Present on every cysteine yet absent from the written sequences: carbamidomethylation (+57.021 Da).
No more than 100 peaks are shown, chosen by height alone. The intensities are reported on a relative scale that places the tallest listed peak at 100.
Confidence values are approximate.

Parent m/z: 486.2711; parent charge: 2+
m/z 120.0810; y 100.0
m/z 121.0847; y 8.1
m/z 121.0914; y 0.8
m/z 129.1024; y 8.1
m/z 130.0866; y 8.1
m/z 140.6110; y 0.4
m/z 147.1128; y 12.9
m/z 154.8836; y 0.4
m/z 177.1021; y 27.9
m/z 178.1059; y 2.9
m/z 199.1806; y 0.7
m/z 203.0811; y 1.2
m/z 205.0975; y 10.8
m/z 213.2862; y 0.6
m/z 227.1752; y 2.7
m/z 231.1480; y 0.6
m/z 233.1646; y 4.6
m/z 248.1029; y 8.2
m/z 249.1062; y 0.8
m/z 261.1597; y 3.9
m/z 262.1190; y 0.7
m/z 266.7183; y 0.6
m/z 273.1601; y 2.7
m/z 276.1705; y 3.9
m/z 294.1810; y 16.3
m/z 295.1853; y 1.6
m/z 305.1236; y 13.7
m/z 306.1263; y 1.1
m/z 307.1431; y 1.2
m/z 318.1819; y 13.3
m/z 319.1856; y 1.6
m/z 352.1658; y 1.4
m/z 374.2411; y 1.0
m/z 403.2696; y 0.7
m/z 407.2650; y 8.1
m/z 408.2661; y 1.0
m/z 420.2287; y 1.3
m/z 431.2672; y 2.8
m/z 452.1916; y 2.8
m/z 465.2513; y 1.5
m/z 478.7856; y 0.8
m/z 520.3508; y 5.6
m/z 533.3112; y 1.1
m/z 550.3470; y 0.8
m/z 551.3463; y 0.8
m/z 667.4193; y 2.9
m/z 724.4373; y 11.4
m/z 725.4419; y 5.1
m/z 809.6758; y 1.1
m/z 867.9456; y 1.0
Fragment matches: 147.1128 [y1 +K], 294.1810 [y2 +F], 407.2650 [y3 +L], 520.3508 [y4 +I], 667.4193 [y5 +F], 724.4373 [y6 +G], 248.1029 [b2 +[+43.0058]-GF], 305.1236 [b3 +G], 452.1916 [b4 +F], 129.1024 [y1-H2O], 130.0866 [y1-NH3], 276.1705 [y2-H2O], 177.1021 [FG-CO internal], 199.1806 [IL-CO internal], 205.0975 [FG internal], 227.1752 [IL internal], 233.1646 [FI-CO internal], 261.1597 [FI internal], 318.1819 [GFI internal], 352.1658 [FGF internal], 374.2411 [FIL internal], 431.2672 [GFIL internal], 465.2513 [FGFI internal], 120.0810 [F immonium], 121.0847 [F immonium isotope], 178.1059 [FG-CO internal isotope], 249.1062 [b2 isotope], 295.1853 [y2 isotope], 306.1263 [b3 isotope], 319.1856 [GFI internal isotope], 408.2661 [y3 isotope], 725.4419 [y6 isotope]
Ranking:
#1 [+43.0058]-GFGFILFK, probability 90%
Modified residues: carbamylation on the N-terminus
Elemental formula: C50H70N10O10
Calculated monoisotopic mass: 970.5276 Da
Error: +0.0 ppm
Cleavages seen: 6 of 7
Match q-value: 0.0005
Source protein: Heterogeneous nuclear ribonucleoprotein A/B (HNRNPAB, Q99729)
Protein positions: 111-118
Precursor neutral mass: 970.528 Da
Order not shown by the fragments: G1-F2

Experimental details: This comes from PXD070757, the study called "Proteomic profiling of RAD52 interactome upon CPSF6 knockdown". The sample derives from Homo sapiens. Experimental condition: strain: HEK293T; material: cells; genotype: control shRNA; treatment: RAD52-FLAG bait; extract: anti-FLAG immunoprecipitation. The proteins had been digested by trypsin. Spectra from Q Exactive, fragmentation method HCD.